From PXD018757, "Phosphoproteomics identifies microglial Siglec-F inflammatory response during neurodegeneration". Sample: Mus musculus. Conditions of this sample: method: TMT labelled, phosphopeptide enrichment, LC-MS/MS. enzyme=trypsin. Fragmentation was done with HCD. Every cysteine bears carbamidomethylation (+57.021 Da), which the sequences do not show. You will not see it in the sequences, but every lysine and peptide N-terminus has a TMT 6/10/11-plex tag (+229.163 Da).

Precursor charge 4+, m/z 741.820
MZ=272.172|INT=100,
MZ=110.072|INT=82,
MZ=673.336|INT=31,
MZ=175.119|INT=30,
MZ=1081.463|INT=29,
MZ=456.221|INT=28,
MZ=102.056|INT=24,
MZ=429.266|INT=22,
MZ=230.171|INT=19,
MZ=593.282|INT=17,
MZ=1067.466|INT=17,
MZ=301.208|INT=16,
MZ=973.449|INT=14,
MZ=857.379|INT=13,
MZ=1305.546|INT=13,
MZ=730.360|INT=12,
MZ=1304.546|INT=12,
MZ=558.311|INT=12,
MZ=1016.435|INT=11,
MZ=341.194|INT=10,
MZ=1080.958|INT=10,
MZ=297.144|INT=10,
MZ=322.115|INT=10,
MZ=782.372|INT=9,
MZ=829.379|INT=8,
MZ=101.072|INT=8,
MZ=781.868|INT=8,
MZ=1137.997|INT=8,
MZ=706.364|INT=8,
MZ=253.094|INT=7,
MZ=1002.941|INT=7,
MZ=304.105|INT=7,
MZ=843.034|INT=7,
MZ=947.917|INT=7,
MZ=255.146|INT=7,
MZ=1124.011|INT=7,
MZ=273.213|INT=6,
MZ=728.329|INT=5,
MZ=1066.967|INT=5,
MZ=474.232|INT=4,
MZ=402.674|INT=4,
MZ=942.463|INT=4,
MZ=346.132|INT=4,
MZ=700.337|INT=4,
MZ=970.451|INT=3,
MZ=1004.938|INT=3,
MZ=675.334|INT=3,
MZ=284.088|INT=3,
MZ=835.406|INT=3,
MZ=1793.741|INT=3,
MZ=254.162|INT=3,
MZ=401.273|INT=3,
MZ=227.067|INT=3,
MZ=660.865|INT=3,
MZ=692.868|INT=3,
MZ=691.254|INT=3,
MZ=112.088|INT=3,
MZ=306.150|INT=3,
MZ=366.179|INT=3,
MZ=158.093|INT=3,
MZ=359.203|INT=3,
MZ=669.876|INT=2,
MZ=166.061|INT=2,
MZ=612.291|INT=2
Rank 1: AQEDGQDSEDGPRGGSSEELHDS(+79.97)PR (99%)
Modified residues: phosphorylation on S23
Protein's organism: Mus musculus
Neutral mass: 2963.251 Da
Residues the ladder does not order: Q6-D7, S8-D10, G11-E18, H21-S23
Explained peaks:
* 175.119 = y1
* 272.172 = y2
* 691.254 = y5
* 346.132 = y5²⁺
* 402.674 = y6²⁺
* 301.208 = b1
* 429.266 = b2
* 558.311 = b3
* 673.336 = b4
* 730.360 = b5
* 973.449 = b7
* 1304.546 = b10
* 1016.435 = b18²⁺
* 1080.958 = b19²⁺
* 158.093 = y1-NH3
* 254.162 = y2-H2O
* 255.146 = y2-NH3
* 341.194 = y3-H3PO4
* 456.221 = y4-H3PO4
* 593.282 = y5-H3PO4
* 297.144 = y5-H3PO4²⁺
* 706.364 = y6-H3PO4
* 835.406 = y7-H3PO4
* 781.868 = y15-H3PO4²⁺
* 1004.938 = y19-H3PO4²⁺
* 273.213 = a1
* 401.273 = a2
* 253.094 = int HD
* 366.179 = int LHD
* 101.072 = imm. Q
* 102.056 = imm. E
* 110.072 = imm. H
* 112.088 = imm. R-NH3
* 230.171 = whole tag
* 782.372 = y15-H3PO4²⁺ iso1
* 1305.546 = b10 iso1